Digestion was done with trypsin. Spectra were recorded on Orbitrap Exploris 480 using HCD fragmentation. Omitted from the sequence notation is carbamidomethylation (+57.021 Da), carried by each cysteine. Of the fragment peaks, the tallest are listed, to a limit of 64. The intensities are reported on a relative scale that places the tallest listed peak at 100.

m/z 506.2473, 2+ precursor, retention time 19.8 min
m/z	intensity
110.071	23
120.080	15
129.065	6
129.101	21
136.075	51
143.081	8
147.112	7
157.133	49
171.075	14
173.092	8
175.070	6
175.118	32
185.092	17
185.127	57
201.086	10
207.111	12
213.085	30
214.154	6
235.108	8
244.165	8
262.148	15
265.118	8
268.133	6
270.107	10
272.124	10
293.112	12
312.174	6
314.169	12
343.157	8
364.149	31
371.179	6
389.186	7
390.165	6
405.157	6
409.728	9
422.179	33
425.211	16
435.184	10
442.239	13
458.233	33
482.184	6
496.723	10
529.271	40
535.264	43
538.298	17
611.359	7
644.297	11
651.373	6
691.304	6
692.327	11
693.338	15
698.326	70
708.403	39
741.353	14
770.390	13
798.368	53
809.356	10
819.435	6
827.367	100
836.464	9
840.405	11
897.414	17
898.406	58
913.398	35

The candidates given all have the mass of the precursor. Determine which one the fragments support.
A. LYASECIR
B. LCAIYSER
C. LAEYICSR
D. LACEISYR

Best fit: C
b and y ions matched: 2 for A, 2 for B, 10 for C and 6 for D.

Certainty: 99%
Ion assignments:
y1	175.118
y2	262.148
y3	422.179
y4	535.264
y4²⁺	268.133
y5	698.326
y6	827.367
y7	898.406
b2	185.127
b3	314.169
y3-NH3	405.157
y6-H2O	809.356
a2	157.133
AE-CO internal	173.092
AE internal	201.086
EY-CO internal	265.118
EY internal	293.112
AEY internal	364.149
immonium Y	136.075